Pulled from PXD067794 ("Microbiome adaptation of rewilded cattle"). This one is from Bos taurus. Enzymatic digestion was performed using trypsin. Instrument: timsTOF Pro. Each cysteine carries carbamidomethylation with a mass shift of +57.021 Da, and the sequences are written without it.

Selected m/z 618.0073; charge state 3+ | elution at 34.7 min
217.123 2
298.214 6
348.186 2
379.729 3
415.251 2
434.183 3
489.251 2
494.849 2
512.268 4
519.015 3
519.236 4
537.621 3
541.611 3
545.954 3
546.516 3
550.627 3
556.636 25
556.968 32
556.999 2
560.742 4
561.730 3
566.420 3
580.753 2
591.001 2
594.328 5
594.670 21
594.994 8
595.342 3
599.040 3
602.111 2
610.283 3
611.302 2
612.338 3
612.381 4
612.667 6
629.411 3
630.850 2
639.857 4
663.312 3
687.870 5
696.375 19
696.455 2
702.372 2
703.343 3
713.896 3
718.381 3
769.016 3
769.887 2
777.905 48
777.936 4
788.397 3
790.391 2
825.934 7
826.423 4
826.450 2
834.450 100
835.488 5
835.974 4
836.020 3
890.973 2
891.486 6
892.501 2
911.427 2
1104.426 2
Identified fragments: 298.21: b3, 379.73: y6^2+, 415.25: y7^2+, 512.27: b8^2+, 556.64: y13^3+, 556.97: y13^3+ M+1, 594.33: y14^3+, 612.34: precursor-17^3+, 612.38: y5-17, 612.67: precursor-17^3+ M+1, 629.41: y5, 687.87: y11-17^2+, 696.38: y11^2+, 777.91: y12^2+, 825.93: y13-17^2+, 834.45: y13^2+
Putative peptide: AILYNYREAENLKVR
Confidence: 99%
Also possible: none
Calculated monoisotopic mass: 1851.0003 Da | Error: -0.1 ppm | Protein match: Complement C3 (C3, Q2UVX4) | Residues: 848-862 | Species: Bos taurus | Residues the ladder does not order: N5-E8, N11-R15